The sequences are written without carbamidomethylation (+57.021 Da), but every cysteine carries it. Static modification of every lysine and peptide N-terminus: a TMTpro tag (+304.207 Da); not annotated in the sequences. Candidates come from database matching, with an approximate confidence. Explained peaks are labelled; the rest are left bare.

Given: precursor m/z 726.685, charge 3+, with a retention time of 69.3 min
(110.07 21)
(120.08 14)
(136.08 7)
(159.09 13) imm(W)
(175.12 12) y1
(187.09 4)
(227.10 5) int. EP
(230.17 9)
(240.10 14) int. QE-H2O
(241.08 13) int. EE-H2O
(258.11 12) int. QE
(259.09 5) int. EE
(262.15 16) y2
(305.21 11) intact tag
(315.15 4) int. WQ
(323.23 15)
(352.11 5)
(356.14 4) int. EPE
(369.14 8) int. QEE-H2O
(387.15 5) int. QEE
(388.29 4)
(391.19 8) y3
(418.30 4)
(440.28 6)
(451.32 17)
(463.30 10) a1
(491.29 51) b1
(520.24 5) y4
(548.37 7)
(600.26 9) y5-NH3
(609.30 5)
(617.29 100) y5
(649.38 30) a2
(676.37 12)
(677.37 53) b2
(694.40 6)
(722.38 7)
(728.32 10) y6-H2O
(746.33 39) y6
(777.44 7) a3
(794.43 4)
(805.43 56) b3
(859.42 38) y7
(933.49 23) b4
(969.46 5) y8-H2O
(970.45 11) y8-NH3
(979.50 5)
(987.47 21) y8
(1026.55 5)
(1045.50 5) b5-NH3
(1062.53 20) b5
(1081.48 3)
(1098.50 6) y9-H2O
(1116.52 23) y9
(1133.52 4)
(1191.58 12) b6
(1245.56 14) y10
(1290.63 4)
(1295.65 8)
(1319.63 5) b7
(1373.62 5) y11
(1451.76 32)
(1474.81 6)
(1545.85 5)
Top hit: WWQQEEQLEPEESR (prob. 99%)
Formula: C90[13C]7H141N23[15N]2O32
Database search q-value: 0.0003
Protein: Secretogranin-1 (Chgb, O35314)
Protein positions: 478-491
Protein's organism: Rattus norvegicus
Order taken from the database: none

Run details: In terms of species, the sample is from Rattus norvegicus. Sample details: material: hippocampus; time: young adult (8 weeks old at start); tmt mix: ethanol gavage and water gavage rats; fraction: 18. Protein cleavage by trypsin. Mass spectrometer: Q Exactive HF.